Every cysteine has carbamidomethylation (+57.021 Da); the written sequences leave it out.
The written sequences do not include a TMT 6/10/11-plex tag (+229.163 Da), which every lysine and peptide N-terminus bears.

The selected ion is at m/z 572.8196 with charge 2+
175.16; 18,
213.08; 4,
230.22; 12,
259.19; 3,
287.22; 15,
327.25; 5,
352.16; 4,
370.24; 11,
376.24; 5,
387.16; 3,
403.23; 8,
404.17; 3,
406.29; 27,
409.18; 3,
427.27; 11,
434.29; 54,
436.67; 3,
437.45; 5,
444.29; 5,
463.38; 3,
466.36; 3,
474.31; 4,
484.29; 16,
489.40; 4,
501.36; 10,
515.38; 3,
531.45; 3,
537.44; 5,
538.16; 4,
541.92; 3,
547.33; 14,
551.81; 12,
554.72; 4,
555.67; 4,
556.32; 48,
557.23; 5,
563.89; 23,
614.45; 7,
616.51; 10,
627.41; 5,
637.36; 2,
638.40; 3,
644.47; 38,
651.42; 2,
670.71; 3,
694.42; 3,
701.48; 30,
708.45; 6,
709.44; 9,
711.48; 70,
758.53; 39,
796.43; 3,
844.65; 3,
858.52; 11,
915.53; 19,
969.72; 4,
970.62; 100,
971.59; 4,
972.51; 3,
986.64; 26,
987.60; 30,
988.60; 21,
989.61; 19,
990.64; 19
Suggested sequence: GFPLGGPDR, 99%
Chemical formula: C49[13C]4H82N13[15N]O14
Mass error: +0.6 ppm
Share of listed intensity explained: 60%
Bond coverage: 7 of 8
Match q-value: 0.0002
Neutral mass: 1143.625 Da
Order not shown by the fragments: P7-D8
Matched peaks: 175.16 [y1], 259.19 [a1], 287.22 [b1], 370.24 [y3-NH3], 387.16 [y3], 406.29 [a2], 427.27 [y4-NH3], 434.29 [b2], 444.29 [y4], 484.29 [y5-NH3], 501.36 [y5], 531.45 [b3], 563.89 [prec-H2O++], 614.45 [y6], 616.51 [a4], 644.47 [b4], 694.42 [y7-NH3], 701.48 [b5], 711.48 [y7], 758.53 [b6], 858.52 [y8], 970.62 [b8], 971.59 [b8 iso1]

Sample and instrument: This one is from Homo sapiens. The sample: run type: fraction series; strain: Jurkat; material: cells; health: T-cell acute lymphoblastic leukemia cell line; time: 4 hours; tmt channels: vehicle (DMSO) x3, ALV1 1 µM, ALV2 1 µM; fraction: 17. Protease used: trypsin. Measured on Orbitrap Fusion Lumos (CID). Fragment masses are of low resolution, good to about 0.5 m/z.